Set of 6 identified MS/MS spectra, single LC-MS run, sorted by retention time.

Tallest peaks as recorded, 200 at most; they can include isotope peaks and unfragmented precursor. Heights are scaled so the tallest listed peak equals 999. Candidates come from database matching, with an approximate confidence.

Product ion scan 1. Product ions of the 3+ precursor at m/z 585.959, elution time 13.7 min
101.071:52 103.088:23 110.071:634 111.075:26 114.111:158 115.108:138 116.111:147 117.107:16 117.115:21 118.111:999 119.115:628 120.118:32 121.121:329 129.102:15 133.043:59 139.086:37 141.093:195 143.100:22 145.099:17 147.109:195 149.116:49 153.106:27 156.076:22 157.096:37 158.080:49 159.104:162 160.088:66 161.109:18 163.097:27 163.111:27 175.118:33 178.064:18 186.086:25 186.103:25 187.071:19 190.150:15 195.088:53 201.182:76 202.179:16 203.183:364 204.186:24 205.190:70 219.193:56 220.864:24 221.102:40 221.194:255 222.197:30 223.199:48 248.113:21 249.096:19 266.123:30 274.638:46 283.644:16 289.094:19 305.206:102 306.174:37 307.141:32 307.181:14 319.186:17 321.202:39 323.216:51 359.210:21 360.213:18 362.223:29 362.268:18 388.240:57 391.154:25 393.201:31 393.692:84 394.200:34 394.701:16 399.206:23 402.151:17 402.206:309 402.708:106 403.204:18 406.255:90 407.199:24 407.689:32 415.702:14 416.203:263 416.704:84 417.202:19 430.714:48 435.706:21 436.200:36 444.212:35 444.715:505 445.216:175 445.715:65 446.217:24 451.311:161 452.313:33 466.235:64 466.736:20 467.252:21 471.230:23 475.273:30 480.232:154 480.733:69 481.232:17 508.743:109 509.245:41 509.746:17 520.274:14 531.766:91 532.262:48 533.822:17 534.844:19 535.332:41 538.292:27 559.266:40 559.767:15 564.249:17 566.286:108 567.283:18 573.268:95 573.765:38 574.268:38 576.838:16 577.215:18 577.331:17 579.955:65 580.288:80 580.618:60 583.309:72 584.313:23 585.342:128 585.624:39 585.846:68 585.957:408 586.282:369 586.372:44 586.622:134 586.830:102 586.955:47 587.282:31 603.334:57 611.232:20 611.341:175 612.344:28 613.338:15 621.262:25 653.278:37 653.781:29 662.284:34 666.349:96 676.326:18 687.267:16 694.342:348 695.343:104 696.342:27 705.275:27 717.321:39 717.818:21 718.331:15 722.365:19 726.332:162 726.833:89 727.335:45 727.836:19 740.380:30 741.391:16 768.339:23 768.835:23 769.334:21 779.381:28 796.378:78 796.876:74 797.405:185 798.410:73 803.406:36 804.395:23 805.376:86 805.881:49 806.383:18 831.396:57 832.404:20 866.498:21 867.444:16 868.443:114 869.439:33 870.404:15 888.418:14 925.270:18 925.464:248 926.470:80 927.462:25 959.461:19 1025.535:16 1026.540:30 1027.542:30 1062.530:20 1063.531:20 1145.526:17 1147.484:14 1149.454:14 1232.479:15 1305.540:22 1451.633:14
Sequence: [+304.2054]-NFYDDGEC[+57.0215]K[+304.2054]
Estimated confidence: fairly confident, 85%
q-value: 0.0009
Matched peaks: 114.111 is reporter | 115.108 is reporter | 116.111 is reporter | 117.107 is reporter | 117.115 is reporter | 118.111 is reporter | 119.115 is reporter | 120.118 is reporter | 121.121 is reporter | 133.043 is immonium C(cam) | 305.206 is cleaved tag | 306.174 is y2²⁺ | 399.206 is y4²⁺ | 451.311 is y1 | 452.313 is y1 M+1 | 611.341 is y2 | 612.344 is y2 M+1 | 722.365 is y3-H2O | 740.380 is y3 | 779.381 is y4-H2O | 797.405 is y4 | 798.410 is y4 M+1 | 1305.540 is b8

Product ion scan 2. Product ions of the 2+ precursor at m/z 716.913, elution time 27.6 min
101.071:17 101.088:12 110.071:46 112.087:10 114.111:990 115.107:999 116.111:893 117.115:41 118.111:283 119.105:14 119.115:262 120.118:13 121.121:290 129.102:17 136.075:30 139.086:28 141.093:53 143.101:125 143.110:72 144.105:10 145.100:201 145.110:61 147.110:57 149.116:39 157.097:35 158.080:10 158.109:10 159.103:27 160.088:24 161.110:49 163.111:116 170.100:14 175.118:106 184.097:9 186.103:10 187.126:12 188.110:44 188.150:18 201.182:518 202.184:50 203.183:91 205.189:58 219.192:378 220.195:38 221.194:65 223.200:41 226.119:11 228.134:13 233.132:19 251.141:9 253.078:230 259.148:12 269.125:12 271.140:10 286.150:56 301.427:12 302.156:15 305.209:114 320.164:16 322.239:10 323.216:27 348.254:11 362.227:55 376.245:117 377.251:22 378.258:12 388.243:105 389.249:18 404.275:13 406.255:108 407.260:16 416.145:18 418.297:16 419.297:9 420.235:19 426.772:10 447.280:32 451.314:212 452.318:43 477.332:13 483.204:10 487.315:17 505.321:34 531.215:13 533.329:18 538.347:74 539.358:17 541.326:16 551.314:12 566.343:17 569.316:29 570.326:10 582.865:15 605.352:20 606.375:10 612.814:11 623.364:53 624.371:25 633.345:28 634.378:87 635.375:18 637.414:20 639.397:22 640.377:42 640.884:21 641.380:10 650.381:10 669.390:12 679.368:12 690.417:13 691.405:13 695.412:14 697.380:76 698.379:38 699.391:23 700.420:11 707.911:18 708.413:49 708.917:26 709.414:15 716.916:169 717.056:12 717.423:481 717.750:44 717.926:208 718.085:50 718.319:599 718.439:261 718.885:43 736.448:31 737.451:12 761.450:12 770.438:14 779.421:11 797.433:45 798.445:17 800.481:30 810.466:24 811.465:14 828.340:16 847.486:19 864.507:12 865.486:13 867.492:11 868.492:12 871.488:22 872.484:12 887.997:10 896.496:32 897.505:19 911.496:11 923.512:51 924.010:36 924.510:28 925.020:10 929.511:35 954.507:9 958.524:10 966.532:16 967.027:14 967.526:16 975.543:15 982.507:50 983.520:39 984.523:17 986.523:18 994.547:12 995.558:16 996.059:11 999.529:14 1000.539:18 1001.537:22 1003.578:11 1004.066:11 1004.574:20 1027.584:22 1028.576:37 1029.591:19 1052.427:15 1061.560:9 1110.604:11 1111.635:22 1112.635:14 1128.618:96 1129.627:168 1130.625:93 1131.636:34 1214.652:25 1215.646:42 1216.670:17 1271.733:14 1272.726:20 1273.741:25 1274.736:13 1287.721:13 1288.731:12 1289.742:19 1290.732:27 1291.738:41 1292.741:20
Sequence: [+304.2054]-TYQIGDK[+304.2054]
Estimated confidence: fairly confident, 90%
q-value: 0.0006
Matched peaks: 101.071 is immonium Q | 114.111 is reporter | 115.107 is reporter | 116.111 is reporter | 117.115 is reporter | 118.111 is reporter | 119.105 is reporter | 119.115 is reporter | 120.118 is reporter | 121.121 is reporter | 136.075 is immonium Y | 305.209 is cleaved tag | 406.255 is b1 | 407.260 is b1 M+1 | 451.314 is y1 | 452.318 is y1 M+1 | 541.326 is a2 | 551.314 is b2-H2O | 566.343 is y2 | 569.316 is b2 | 605.352 is y3-H2O | 623.364 is y3 | 624.371 is y3 M+1 | 669.390 is a3 | 679.368 is b3-H2O | 697.380 is b3 | 698.379 is b3 M+1 | 707.911 is precursor-H2O²⁺ | 708.413 is precursor-NH3²⁺ | 708.917 is precursor-NH3²⁺ M+1 | 709.414 is precursor-NH3²⁺ M+2 | 716.916 is precursor²⁺ | 718.439 is y4-H2O | 736.448 is y4 | 737.451 is y4 M+1 | 810.466 is b4 | 811.465 is b4 M+1 | 847.486 is y5-NH3 | 864.507 is y5 | 867.492 is b5 | 868.492 is b5 M+1 | 982.507 is b6 | 983.520 is b6 M+1 | 984.523 is b6 M+2 | 1027.584 is y6

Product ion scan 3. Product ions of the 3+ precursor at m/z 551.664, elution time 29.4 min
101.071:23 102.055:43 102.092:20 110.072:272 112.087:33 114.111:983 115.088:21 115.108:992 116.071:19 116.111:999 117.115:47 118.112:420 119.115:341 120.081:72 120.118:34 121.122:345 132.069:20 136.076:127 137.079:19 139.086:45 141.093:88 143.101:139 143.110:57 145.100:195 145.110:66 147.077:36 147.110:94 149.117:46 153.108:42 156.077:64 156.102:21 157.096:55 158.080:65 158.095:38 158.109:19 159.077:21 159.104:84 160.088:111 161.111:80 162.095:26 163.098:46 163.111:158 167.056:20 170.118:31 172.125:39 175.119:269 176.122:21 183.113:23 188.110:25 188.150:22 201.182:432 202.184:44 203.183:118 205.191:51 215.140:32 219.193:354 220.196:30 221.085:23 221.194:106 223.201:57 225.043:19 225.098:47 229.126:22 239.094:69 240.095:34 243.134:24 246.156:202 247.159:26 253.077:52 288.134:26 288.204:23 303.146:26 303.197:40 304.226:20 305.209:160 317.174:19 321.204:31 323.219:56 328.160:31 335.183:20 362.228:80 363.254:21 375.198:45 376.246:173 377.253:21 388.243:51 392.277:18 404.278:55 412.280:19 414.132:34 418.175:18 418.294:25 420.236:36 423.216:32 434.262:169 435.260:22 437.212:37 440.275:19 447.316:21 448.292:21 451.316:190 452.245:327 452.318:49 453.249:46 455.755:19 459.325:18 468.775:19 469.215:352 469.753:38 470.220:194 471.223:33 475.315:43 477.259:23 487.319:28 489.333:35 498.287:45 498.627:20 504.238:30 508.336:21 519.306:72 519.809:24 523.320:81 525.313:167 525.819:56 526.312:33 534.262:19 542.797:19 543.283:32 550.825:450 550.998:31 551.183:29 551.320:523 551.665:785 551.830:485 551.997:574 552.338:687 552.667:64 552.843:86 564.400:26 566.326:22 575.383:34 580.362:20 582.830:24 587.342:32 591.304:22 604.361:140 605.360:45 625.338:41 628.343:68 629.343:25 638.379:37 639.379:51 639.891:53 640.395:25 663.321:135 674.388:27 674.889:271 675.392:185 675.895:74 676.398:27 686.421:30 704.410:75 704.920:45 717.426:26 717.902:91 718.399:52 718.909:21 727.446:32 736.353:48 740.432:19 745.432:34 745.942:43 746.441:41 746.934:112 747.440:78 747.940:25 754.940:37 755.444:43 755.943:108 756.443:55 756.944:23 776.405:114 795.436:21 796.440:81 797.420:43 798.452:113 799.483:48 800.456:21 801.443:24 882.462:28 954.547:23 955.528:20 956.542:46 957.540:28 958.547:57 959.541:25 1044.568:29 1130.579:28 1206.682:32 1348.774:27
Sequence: [+304.2054]-AIDIK[+304.2054]EEAR
Estimated confidence: confident, 99%
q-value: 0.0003
Matched peaks: 102.055 is immonium E | 112.087 is immonium R-NH3 | 114.111 is reporter | 115.108 is reporter | 116.111 is reporter | 117.115 is reporter | 118.112 is reporter | 119.115 is reporter | 120.118 is reporter | 121.122 is reporter | 158.095 is y1-NH3 | 175.119 is y1 | 176.122 is y1 M+1 | 229.126 is y2-NH3 | 246.156 is y2 | 247.159 is y2 M+1 | 375.198 is y3 | 376.246 is b1 | 377.253 is b1 M+1 | 468.775 is y5²⁺ | 489.333 is b2 | 504.238 is y4 | 525.313 is y6²⁺ | 525.819 is y6²⁺ M+1 | 551.665 is precursor³⁺ | 551.997 is precursor³⁺ M+1 | 575.383 is b5²⁺ | 582.830 is y7²⁺ | 604.361 is b3 | 605.360 is b3 M+1 | 639.379 is y8²⁺ | 639.891 is b6²⁺ | 640.395 is b6²⁺ M+1 | 704.410 is b7²⁺

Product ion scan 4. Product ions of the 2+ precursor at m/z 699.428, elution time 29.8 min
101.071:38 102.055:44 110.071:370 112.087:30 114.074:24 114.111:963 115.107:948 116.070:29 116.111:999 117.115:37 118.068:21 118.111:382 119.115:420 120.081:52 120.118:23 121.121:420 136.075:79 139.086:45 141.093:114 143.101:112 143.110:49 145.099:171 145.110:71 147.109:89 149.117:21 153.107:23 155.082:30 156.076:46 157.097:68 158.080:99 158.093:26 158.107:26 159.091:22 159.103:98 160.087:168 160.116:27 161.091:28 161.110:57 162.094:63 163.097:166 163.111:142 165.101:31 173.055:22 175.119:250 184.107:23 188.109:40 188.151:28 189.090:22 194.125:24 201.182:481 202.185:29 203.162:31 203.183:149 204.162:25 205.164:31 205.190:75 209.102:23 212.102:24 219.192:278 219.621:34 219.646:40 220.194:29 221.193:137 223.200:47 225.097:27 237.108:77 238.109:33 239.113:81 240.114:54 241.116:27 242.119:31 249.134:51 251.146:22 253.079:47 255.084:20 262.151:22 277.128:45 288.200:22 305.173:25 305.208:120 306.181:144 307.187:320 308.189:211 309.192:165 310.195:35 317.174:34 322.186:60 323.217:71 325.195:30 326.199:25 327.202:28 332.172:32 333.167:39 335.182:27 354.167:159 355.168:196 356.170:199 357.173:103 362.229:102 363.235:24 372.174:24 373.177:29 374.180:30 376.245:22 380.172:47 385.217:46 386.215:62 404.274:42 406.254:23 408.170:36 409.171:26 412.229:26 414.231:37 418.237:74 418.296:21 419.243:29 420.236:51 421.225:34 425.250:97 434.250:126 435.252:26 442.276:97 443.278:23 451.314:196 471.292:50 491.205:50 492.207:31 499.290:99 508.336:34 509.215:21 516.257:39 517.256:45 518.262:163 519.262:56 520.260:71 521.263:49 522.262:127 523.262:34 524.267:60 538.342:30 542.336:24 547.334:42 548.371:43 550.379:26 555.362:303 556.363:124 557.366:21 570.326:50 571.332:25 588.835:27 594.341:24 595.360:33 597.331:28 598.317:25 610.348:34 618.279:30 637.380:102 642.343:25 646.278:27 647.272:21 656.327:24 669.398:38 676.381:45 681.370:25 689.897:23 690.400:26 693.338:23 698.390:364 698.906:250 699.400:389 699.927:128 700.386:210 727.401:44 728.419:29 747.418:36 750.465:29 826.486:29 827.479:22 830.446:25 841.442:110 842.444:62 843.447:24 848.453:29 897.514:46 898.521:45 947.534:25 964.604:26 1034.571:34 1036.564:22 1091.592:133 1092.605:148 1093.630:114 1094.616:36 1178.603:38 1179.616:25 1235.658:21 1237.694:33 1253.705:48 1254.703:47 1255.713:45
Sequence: [+304.2054]-ELEATVK[+304.2054]
Estimated confidence: fairly confident, 90%
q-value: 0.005
Matched peaks: 102.055 is immonium E | 114.111 is reporter | 115.107 is reporter | 116.111 is reporter | 117.115 is reporter | 118.111 is reporter | 119.115 is reporter | 120.118 is reporter | 121.121 is reporter | 305.208 is cleaved tag | 406.254 is a1 | 434.250 is b1 | 435.252 is b1 M+1 | 451.314 is y1 | 547.334 is b2 | 550.379 is y2 | 676.381 is b3 | 747.418 is b4 | 830.446 is b5-H2O | 848.453 is b5 | 947.534 is b6 | 964.604 is y6

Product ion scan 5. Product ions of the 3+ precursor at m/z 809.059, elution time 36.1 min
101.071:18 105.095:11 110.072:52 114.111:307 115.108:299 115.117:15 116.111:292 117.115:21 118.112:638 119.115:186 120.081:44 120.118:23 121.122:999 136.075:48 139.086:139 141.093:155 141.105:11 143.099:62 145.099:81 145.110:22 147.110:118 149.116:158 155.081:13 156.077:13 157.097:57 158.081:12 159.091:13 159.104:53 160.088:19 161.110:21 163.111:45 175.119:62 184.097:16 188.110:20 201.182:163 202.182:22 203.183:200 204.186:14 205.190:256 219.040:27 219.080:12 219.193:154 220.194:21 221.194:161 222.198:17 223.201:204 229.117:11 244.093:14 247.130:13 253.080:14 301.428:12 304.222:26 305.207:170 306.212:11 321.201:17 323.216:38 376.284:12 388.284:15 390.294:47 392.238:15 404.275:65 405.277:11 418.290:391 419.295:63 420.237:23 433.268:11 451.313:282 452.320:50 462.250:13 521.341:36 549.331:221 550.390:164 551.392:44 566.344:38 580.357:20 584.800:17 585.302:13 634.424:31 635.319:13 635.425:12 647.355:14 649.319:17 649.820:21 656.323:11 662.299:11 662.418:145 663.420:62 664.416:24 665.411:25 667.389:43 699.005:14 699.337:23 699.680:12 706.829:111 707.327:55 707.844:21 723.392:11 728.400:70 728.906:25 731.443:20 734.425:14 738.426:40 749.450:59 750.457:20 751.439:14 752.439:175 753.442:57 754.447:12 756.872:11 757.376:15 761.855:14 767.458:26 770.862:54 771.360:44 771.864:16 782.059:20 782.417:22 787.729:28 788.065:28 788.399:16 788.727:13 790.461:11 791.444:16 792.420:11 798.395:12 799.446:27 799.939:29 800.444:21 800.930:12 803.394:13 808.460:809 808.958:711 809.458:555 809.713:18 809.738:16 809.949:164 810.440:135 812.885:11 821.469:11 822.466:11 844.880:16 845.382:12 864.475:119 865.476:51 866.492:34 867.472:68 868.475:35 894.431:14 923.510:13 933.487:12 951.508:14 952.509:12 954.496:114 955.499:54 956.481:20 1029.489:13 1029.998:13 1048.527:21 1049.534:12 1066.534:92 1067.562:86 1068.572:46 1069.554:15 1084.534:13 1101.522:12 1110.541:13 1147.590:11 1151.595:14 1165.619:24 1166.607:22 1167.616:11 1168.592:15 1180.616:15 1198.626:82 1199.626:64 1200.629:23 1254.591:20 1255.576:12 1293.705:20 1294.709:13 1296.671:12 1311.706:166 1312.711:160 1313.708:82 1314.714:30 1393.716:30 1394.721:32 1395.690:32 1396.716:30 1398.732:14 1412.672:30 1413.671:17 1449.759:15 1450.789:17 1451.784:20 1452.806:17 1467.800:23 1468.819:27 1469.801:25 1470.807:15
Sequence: [+304.2054]-FRWEMNEDQM[+15.9949]ATDK[+304.2054]
Estimated confidence: fairly confident, 90%
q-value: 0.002
Matched peaks: 101.071 is immonium Q | 114.111 is reporter | 115.108 is reporter | 115.117 is reporter | 116.111 is reporter | 117.115 is reporter | 118.112 is reporter | 119.115 is reporter | 120.118 is reporter | 121.122 is reporter | 159.091 is immonium W | 451.313 is y1 | 452.320 is y1 M+1 | 462.250 is b4²⁺ | 566.344 is y2 | 584.800 is b6²⁺ | 585.302 is b6²⁺ M+1 | 649.319 is b7²⁺ | 649.820 is b7²⁺ M+1 | 667.389 is y3 | 706.829 is b8²⁺ | 707.327 is b8²⁺ M+1 | 738.426 is y4 | 761.855 is b9-H2O²⁺ | 770.862 is b9²⁺ | 771.360 is b9²⁺ M+1 | 771.864 is b9²⁺ M+2 | 787.729 is precursor-CH4SO³⁺ | 788.065 is precursor-CH4SO³⁺ M+1 | 788.399 is precursor-CH4SO³⁺ M+2 | 788.727 is precursor-CH4SO³⁺ M+3 | 803.394 is precursor-NH3³⁺ | 821.469 is y5-CH4SO | 822.466 is y5-CH4SO M+1 | 923.510 is b4 | 1110.541 is y7-H2O | 1168.592 is b6 | 1412.672 is b8 | 1413.671 is b8 M+1

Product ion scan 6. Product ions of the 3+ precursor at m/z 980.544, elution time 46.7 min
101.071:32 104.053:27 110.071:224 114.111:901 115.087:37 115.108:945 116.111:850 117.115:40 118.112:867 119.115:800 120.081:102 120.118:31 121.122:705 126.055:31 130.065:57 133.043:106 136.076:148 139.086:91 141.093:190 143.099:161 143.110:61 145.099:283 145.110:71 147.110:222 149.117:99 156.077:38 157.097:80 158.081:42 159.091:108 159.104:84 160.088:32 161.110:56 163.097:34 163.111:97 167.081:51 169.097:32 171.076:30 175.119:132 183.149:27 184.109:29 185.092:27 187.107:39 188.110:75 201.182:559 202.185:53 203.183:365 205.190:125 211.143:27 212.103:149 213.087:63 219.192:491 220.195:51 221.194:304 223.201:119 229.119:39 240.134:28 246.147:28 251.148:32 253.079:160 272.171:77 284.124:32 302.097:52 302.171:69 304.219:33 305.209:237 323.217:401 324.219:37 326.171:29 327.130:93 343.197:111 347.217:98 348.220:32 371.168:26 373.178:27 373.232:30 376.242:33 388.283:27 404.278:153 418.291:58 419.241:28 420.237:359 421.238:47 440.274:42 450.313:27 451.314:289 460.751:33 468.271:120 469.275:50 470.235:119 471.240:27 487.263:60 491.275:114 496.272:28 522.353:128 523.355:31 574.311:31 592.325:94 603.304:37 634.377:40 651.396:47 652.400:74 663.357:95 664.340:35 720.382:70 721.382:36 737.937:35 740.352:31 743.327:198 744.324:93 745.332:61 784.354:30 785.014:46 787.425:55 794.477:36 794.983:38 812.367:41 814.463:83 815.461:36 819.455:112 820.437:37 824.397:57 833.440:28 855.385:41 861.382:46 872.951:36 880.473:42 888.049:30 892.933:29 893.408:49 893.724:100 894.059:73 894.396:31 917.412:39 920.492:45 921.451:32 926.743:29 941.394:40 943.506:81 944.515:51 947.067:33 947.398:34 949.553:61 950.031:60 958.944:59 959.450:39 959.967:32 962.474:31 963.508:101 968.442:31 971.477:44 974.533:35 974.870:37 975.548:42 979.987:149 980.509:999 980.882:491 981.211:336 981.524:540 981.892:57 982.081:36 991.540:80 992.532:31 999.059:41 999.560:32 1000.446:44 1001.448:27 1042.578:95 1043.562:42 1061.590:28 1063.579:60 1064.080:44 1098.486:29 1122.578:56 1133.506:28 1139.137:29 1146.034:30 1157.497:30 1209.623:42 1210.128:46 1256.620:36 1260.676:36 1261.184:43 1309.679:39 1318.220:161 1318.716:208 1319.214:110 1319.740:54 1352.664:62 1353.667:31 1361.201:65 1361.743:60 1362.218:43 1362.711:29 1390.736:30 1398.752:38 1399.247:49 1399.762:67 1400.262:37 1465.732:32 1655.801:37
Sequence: [+304.2054]-DATAGVTAMTEIK[+304.2054]VEYEAK[+304.2054]
Estimated confidence: confident, 99%
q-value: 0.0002
Matched peaks: 104.053 is immonium M | 114.111 is reporter | 115.108 is reporter | 116.111 is reporter | 117.115 is reporter | 118.112 is reporter | 119.115 is reporter | 120.118 is reporter | 121.122 is reporter | 136.076 is immonium Y | 420.237 is b1 | 421.238 is b1 M+1 | 451.314 is y1 | 491.275 is b2 | 522.353 is y2 | 523.355 is y2 M+1 | 574.311 is b3-H2O | 592.325 is b3 | 634.377 is y3-NH3 | 651.396 is y3 | 663.357 is b4 | 720.382 is b5 | 721.382 is b5 M+1 | 737.937 is y7²⁺ | 794.477 is y8²⁺ | 794.983 is y8²⁺ M+1 | 814.463 is y4 | 815.461 is y4 M+1 | 819.455 is b6 | 920.492 is b7 | 943.506 is y5 | 944.515 is y5 M+1 | 974.533 is precursor-H2O³⁺ | 974.870 is precursor-H2O³⁺ M+1 | 991.540 is b8 | 999.059 is b14²⁺ | 999.560 is b14²⁺ M+1 | 1042.578 is y6 | 1063.579 is b15²⁺ | 1064.080 is b15²⁺ M+1 | 1122.578 is b9 | 1139.137 is y15²⁺ | 1209.623 is b17²⁺ | 1210.128 is b17²⁺ M+1 | 1260.676 is y18²⁺ | 1261.184 is y18²⁺ M+1 | 1352.664 is b11 | 1353.667 is b11 M+1 | 1465.732 is b12

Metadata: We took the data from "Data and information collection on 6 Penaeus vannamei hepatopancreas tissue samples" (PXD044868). This one is from Penaeus vannamei. Experimental condition: material: hepatopancreas; treatment: white spot syndrome virus infection; time: 12 h post infection. Peptides were produced with trypsin as the protease. Tandem mass spectra were obtained on Q Exactive HF.